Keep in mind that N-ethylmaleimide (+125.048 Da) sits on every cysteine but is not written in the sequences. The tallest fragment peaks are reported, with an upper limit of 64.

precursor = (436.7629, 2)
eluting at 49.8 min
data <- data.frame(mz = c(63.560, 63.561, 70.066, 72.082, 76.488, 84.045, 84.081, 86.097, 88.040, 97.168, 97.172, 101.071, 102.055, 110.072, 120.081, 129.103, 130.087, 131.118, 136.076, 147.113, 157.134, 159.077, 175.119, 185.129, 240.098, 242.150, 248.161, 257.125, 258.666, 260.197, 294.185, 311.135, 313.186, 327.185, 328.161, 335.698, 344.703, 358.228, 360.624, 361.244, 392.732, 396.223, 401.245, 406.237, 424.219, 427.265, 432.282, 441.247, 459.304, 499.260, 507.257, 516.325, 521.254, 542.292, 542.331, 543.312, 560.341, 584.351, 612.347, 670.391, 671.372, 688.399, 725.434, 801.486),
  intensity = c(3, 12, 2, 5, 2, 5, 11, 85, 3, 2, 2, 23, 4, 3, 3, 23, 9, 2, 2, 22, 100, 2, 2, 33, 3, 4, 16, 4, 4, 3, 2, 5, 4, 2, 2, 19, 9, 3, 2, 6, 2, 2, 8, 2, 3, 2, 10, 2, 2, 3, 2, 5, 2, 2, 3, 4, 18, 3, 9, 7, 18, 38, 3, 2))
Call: ALQQALTK
Estimated confidence: very strong, 99%
Also possible: -
Modified residues: none
Calculated monoisotopic mass: 871.5127 Da
Error: -1.7 ppm
Bonds covered: 7 of 7
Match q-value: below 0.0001
Neutral mass: 871.511 Da
Order taken from the database: none
Matched peaks:
157.134 → a2+
86.097 → imm. L/I
688.399 → y6+
185.129 → b2+
129.103 → y1-H2O+
101.071 → imm. Q
147.113 → y1+
335.698 → y6-H2O++
560.341 → y5+
671.372 → y6-NH3+
248.161 → y2+
84.081 → imm. K-NH3
432.282 → y4+
344.703 → y6++
130.087 → y1-NH3+
401.245 → y7++
670.391 → y6-H2O+
361.244 → y3+
84.045 → imm. Q-NH3
242.150 → int LQ
543.312 → y5-NH3+
313.186 → b3+
257.125 → int QQ
542.331 → y5-H2O+
424.219 → b4-NH3+
328.161 → int QQA
441.247 → b4+
801.486 → y7+
392.732 → y7-NH3++

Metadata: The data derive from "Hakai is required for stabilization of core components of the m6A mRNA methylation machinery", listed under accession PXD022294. Sample organism: Drosophila melanogaster. Experimental condition: strain: S2R+; material: cells; genotype: control knockdown (lacZ dsRNA). Cleavage enzyme: trypsin. Fragmentation was carried out by HCD, with Q Exactive Plus as the instrument.